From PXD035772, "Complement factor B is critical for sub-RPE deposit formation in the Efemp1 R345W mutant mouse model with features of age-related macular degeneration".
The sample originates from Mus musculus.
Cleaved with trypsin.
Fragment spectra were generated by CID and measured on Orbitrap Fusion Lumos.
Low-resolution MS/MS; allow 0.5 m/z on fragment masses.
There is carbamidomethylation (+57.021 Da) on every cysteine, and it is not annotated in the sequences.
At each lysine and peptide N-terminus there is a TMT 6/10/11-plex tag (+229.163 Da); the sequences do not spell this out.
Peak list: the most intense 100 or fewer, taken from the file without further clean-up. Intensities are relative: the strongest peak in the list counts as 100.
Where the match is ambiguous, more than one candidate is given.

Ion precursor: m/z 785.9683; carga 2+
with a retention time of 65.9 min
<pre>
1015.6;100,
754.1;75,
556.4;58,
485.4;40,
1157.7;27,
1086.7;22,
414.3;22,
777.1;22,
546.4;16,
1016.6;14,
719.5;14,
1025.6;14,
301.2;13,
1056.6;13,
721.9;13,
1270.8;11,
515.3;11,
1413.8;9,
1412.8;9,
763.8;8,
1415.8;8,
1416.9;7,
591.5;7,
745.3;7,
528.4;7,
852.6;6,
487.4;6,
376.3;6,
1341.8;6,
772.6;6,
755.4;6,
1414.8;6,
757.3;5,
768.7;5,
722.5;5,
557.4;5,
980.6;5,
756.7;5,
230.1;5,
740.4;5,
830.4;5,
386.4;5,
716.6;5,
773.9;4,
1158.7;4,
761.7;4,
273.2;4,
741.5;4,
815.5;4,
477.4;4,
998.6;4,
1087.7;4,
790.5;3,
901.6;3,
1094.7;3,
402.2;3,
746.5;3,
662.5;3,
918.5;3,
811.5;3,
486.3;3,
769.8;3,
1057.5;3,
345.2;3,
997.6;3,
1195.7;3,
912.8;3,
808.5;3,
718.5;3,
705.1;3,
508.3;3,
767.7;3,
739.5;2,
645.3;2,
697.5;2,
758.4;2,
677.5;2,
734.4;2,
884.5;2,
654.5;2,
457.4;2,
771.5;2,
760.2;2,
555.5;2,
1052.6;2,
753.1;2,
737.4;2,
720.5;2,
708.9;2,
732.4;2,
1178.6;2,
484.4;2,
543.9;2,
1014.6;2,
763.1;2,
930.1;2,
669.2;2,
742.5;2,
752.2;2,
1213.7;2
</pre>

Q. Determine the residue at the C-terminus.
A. It is lysine (K).

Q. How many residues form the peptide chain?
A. Number of residues: 12.

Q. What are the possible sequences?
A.
* AIAAPQAGANTK | 0.99

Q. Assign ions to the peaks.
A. a_1 273.2 | b_1 301.2 | y_1 376.3 | a_2 386.4 | b_2 414.3 | a_3 457.4 | y_2 477.4 | b_3 485.4 | b_3 M+1 486.3 | a_4 528.4 | b_4 556.4 | b_4 M+1 557.4 | y_3 591.5 | y_4 662.5 | y_5 719.5 | y_5 M+1 720.5 | y_6-H2O 772.6 | p-H2O++ 777.1 | y_6 790.5 | b_7 852.6 | y_7-NH3 901.6 | y_7 918.5 | b_9 980.6 | y_8-H2O 997.6 | y_8-NH3 998.6 | y_8 1015.6 | y_8 M+1 1016.6 | y_9 1086.7 | y_9 M+1 1087.7 | b_10 1094.7 | y_10 1157.7 | y_10 M+1 1158.7 | b_11 1195.7 | y_11 1270.8